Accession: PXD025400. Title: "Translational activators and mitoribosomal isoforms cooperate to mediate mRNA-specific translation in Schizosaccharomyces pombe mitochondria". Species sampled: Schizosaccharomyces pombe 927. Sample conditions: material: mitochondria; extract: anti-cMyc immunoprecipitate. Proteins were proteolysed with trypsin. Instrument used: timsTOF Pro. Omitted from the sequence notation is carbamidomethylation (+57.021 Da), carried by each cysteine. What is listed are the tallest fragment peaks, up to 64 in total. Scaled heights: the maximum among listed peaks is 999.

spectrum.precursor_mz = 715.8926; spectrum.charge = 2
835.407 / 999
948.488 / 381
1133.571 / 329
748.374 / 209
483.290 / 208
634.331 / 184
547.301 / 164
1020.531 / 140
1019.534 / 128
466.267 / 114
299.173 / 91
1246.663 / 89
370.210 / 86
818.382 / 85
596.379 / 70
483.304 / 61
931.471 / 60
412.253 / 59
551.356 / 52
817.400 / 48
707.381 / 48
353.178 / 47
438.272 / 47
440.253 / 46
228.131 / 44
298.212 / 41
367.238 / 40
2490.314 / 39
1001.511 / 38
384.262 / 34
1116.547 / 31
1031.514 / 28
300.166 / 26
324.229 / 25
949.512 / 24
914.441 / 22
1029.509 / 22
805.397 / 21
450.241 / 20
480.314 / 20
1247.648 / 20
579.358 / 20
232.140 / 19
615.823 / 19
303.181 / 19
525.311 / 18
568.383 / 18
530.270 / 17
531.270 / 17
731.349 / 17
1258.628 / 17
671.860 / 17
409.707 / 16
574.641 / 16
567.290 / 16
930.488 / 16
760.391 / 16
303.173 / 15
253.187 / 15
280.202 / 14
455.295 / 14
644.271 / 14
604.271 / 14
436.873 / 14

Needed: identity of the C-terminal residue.
R (arginine).

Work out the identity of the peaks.
* 232.140 = y2
* 280.202 = b3-18
* 298.212 = b3
* 299.173 = int LNA
* 303.181 = y3
* 384.262 = a4
* 412.253 = b4
* 450.241 = y4
* 455.295 = a5
* 466.267 = b5-17
* 483.290 = b5
* 530.270 = y5-17
* 547.301 = y5
* 567.290 = y11^2+
* 568.383 = a6
* 579.358 = b6-17
* 596.379 = b6
* 634.331 = y6
* 671.860 = y13-17^2+
* 707.381 = precursor-17^2+
* 731.349 = y7-17
* 748.374 = y7
* 817.400 = y8-18
* 818.382 = y8-17
* 835.407 = y8
* 930.488 = y9-18
* 931.471 = y9-17
* 948.488 = y9
* 1001.511 = y10-18
* 1019.534 = y10
* 1020.531 = y10 isotope
* 1116.547 = y11-17
* 1133.571 = y11
* 1246.663 = y12

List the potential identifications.
AILNAISNSPFAGR (confidence 0.99)

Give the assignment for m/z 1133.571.
That peak, m/z 1133.571, is y11: the last 11 residues (NAISNSPFAGR), charge 1+.

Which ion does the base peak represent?
m/z 835.407 is assigned as y8, that is, the last 8 residues (SNSPFAGR), charge 1+.